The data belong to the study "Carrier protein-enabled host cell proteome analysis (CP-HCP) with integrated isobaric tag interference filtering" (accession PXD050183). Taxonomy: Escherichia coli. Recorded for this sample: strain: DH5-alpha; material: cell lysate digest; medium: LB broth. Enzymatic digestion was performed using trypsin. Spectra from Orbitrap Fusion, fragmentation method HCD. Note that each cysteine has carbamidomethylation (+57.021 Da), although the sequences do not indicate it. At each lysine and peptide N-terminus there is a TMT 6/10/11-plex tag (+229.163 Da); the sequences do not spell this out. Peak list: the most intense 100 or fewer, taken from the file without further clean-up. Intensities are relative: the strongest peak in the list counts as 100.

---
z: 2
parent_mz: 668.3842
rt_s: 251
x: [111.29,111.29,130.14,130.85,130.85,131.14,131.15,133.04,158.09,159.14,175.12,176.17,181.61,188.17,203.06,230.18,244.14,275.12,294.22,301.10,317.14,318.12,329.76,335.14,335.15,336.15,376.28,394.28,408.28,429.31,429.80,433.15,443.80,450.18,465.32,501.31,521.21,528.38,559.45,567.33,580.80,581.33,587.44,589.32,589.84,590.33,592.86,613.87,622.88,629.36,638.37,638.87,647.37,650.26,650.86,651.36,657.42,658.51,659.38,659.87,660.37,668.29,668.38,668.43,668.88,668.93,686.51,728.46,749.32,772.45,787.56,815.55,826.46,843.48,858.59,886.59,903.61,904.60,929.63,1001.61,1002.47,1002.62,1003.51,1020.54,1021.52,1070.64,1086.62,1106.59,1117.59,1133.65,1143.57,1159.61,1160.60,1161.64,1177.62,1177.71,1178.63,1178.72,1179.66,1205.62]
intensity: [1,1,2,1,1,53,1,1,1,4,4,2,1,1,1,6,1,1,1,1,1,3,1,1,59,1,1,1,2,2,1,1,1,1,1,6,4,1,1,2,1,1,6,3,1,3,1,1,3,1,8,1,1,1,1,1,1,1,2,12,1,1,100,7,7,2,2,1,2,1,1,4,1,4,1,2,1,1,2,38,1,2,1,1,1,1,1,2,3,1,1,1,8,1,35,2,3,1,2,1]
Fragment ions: 175.12 [y1 +R], 335.15 [y2 +C], 450.18 [y3 +D], 521.21 [y4 +A], 650.26 [y5 +E], 749.32 [y6 +V], 587.44 [b1 +K], 686.51 [b2 +V], 815.55 [b3 +E], 886.59 [b4 +A], 443.80 [b4 2+], 1001.61 [b5 +D], 501.31 [b5 2+], 1161.64 [b6 +C], 581.33 [b6 2+], 158.09 [y1-NH3], 317.14 [y2-H2O], 318.12 [y2-NH3], 433.15 [y3-NH3], 559.45 [a1], 658.51 [a2], 787.56 [a3], 1133.65 [a6], 659.38 [p-H2O 2+], 659.87 [p-NH3 2+], 668.38 [p 2+], 133.04 [imm C(cam)], 130.14 [reporter], 131.14 [reporter], 336.15 [y2 isotope], 660.37 [p-NH3 2+ isotope], 668.88 [p 2+ isotope], 1002.62 [b5 isotope]
Peptide matches:
#1 KVEADCR	99%
Formula: C50[13C]8H100N14[15N]2O17S
Cleavages seen: 6 of 6
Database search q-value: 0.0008
Protein match: Large ribosomal subunit protein uL2 (rplB, P60424)
Taxon: Escherichia coli
Order not shown by the fragments: none